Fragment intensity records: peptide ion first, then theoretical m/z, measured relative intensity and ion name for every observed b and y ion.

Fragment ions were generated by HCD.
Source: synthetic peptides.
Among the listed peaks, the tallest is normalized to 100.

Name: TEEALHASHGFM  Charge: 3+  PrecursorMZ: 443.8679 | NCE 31
• 150.06 [91] (y1)
• 231.10 [100] (b2)
• 297.13 [42] (y2)
• 341.16 [2] (b6^2)
• 354.15 [7] (y3)
• 360.14 [11] (b3)
• 393.67 [72] (y7^2)
• 420.20 [12] (b8^2)
• 431.18 [11] (b4)
• 450.21 [27] (y8^2)
• 485.73 [32] (y9^2)
• 488.73 [12] (b9^2)
• 491.21 [27] (y4)
• 517.24 [68] (b10^2)
• 550.25 [50] (y10^2)
• 578.24 [21] (y5)
• 614.77 [36] (y11^2)
• 649.28 [46] (y6)
• 752.36 [14] (b7)
• 786.34 [47] (y7)
• 839.39 [6] (b8)
• 899.42 [9] (y8)
• 970.46 [8] (y9)

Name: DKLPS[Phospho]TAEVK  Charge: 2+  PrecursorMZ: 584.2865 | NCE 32
• 147.11 [36] (y1)
• 244.13 [83] (b2)
• 246.18 [30] (y2)
• 357.21 [100] (b3)
• 375.22 [9] (y3)
• 406.18 [10] (y7^2)
• 446.26 [5] (y4)
• 462.73 [6] (y8^2)
• 547.31 [15] (y5)
• 811.36 [22] (y7)
• 924.44 [16] (y8)

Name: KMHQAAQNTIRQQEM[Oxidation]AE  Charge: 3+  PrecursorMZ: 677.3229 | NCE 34
• 148.06 [100] (y1)
• 219.10 [81] (y2)
• 260.14 [10] (b2)
• 263.13 [4] (b4^2)
• 298.65 [10] (b5^2)
• 334.17 [17] (b6^2)
• 366.13 [19] (y3)
• 397.20 [26] (b3)
• 398.20 [32] (b7^2)
• 455.22 [19] (b8^2)
• 505.75 [19] (b9^2)
• 525.26 [16] (b4)
• 561.27 [2] (y9^2)
• 562.29 [6] (b10^2)
• 596.30 [17] (b5)
• 640.34 [21] (b11^2)
• 667.33 [22] (b6)
• 704.37 [29] (b12^2)
• 768.40 [55] (b13^2)
• 795.39 [15] (b7)
• 832.92 [95] (b14^2)
• 906.44 [32] (b15^2)
• 907.39 [18] (y7)
• 909.44 [7] (b8)
• 941.95 [7] (b16^2)
• 1010.48 [4] (b9)
• 1020.48 [6] (y8)
• 1121.53 [2] (y9)
• 1123.57 [3] (b10)
• 1235.57 [3] (y10)

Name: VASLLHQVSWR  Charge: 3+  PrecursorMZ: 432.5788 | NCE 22
• 171.11 [16] (b2)
• 258.14 [1] (b3)
• 406.71 [10] (y6^2)
• 448.23 [3] (y3)
• 463.25 [10] (y7^2)
• 519.80 [5] (y8^2)
• 547.30 [3] (y4)
• 563.31 [100] (y9^2)
• 598.83 [66] (y10^2)
• 675.36 [5] (y5)
• 812.42 [4] (y6)

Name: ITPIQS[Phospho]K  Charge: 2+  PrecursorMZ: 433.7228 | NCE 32
• 147.11 [90] (y1)
• 215.14 [75] (b2)
• 652.31 [100] (y5)
• 753.35 [17] (y6)

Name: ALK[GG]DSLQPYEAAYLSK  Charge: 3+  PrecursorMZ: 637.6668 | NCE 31
• 147.11 [10] (y1)
• 185.13 [18] (b2)
• 234.14 [18] (y2)
• 315.17 [2] (b5^2)
• 347.23 [16] (y3)
• 371.71 [6] (b6^2)
• 427.27 [17] (b3)
• 435.74 [6] (b7^2)
• 484.26 [2] (b8^2)
• 510.29 [22] (y4)
• 521.27 [67] (y9^2)
• 542.29 [9] (b4)
• 581.33 [18] (y5)
• 585.30 [1] (y10^2)
• 629.33 [23] (b5)
• 630.32 [9] (b10^2)
• 652.37 [35] (y6)
• 742.41 [40] (b6)
• 781.41 [51] (y7)
• 863.94 [2] (y14^2)
• 870.47 [26] (b7)
• 944.47 [26] (y8)
• 1041.53 [100] (y9)
• 1169.58 [1] (y10)

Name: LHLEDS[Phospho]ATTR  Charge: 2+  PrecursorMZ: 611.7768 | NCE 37
• 175.12 [21] (y1)
• 251.15 [100] (b2)
• 364.23 [15] (b3)
• 377.21 [4] (y3)
• 448.25 [10] (y4)
• 972.40 [6] (y8)

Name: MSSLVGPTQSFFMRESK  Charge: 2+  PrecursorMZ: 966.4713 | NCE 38
• 147.11 [5] (y1)
• 219.08 [27] (b2)
• 234.14 [5] (y2)
• 306.11 [40] (b3)
• 419.20 [7] (b4)
• 519.29 [14] (y4)
• 650.33 [7] (y5)
• 679.33 [5] (y11^2)
• 707.84 [7] (y12^2)
• 797.40 [21] (y6)
• 944.47 [17] (y7)
• 1031.50 [44] (y8)
• 1159.56 [21] (y9)
• 1260.60 [18] (y10)
• 1357.66 [45] (y11)
• 1414.68 [100] (y12)
• 1513.75 [24] (y13)

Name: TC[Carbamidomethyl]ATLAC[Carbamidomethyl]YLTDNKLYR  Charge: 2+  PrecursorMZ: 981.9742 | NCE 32
• 175.12 [14] (y1)
• 262.09 [54] (b2)
• 333.12 [41] (b3)
• 338.18 [14] (y2)
• 434.17 [35] (b4)
• 451.27 [14] (y3)
• 547.25 [7] (b5)
• 579.36 [7] (y4)
• 593.32 [2] (y9^2)
• 618.29 [7] (b6)
• 673.33 [6] (y10^2)
• 693.40 [58] (y5)
• 708.85 [10] (y11^2)
• 765.39 [7] (y12^2)
• 778.32 [2] (b7)
• 808.43 [19] (y6)
• 815.92 [7] (y13^2)
• 851.44 [7] (y14^2)
• 909.48 [50] (y7)
• 931.45 [3] (y15^2)
• 941.39 [2] (b8)
• 1022.56 [41] (y8)
• 1054.47 [1] (b9)
• 1185.63 [48] (y9)
• 1345.66 [82] (y10)
• 1416.69 [100] (y11)
• 1529.78 [31] (y12)
• 1630.83 [18] (y13)
• 1701.86 [13] (y14)

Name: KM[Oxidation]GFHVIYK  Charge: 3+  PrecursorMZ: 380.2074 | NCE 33
• 147.11 [74] (y1)
• 276.14 [3] (b2)
• 309.15 [44] (b5^2)
• 310.18 [100] (y2)
• 330.20 [21] (y5^2)
• 333.16 [2] (b3)
• 358.68 [14] (b6^2)
• 403.73 [7] (y6^2)
• 415.22 [3] (b7^2)
• 423.26 [36] (y3)
• 432.24 [16] (y7^2)
• 480.23 [11] (b4)
• 505.76 [1] (y8^2)
• 522.33 [25] (y4)
• 617.29 [53] (b5)
• 659.39 [14] (y5)
• 716.35 [10] (b6)
• 806.46 [2] (y6)
• 863.48 [5] (y7)

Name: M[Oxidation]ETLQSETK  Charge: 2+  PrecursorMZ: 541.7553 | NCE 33
• 147.11 [37] (y1)
• 248.16 [56] (y2)
• 277.09 [79] (b2)
• 377.20 [16] (y3)
• 378.13 [19] (b3)
• 464.24 [65] (y4)
• 592.29 [46] (y5)
• 705.38 [63] (y6)
• 806.43 [100] (y7)
• 935.47 [24] (y8)

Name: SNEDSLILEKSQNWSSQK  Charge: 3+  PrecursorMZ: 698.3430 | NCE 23
• 202.08 [37] (b2)
• 331.12 [12] (b3)
• 446.15 [7] (b4)
• 449.24 [5] (y4)
• 533.18 [3] (b5)
• 546.78 [8] (y9^2)
• 635.31 [5] (y5)
• 646.27 [3] (b6)
• 667.84 [64] (y11^2)
• 724.38 [64] (y12^2)
• 749.36 [7] (y6)
• 759.35 [5] (b7)
• 780.92 [27] (y13^2)
• 824.44 [39] (y14^2)
• 881.95 [61] (y15^2)
• 946.47 [100] (y16^2)
• 964.45 [7] (y8)

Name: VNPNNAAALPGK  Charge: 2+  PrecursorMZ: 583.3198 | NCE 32
• 147.11 [8] (y1)
• 204.13 [12] (y2)
• 214.12 [20] (b2)
• 301.19 [100] (y3)
• 414.27 [14] (y4)
• 476.76 [42] (y10^2)
• 485.31 [10] (y5)
• 533.79 [1] (y11^2)
• 539.26 [17] (b5)
• 556.35 [15] (y6)
• 627.38 [10] (y7)
• 741.43 [14] (y8)
• 855.47 [12] (y9)
• 952.52 [21] (y10)